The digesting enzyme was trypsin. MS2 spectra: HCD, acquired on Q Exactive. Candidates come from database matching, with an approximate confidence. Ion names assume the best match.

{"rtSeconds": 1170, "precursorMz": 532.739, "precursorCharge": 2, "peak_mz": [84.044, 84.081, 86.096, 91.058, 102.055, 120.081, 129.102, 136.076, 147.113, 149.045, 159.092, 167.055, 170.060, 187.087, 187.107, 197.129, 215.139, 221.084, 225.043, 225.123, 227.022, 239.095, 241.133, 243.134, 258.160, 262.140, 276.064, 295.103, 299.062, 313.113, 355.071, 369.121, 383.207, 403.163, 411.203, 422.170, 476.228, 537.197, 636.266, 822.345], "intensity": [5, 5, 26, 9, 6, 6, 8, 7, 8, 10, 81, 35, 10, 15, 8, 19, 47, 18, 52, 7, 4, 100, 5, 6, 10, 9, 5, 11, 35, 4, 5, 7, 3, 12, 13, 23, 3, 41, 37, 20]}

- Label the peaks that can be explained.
  147.113: y1+ +K; 262.140: y2+ +D; 422.170: y3+ +C(+57.02); 537.197: y4+ +D; 636.266: y5+ +V; 822.345: y6+ +W; 243.134: b2+ +EL; 129.102: y1-H2O+; 403.163: y6-NH3++; 225.123: b2-H2O+; 411.203: b3-H2O+; 102.055: a1+; 215.139: a2+; 276.064: DC(+57.02) internal; 84.044: imm. E-H2O; 84.081: imm. K-NH3; 86.096: imm. L/I; 159.092: imm. W

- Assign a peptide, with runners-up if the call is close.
  ELWVDC(+57.02)DK
Estimated confidence: very strong
Close rivals: none found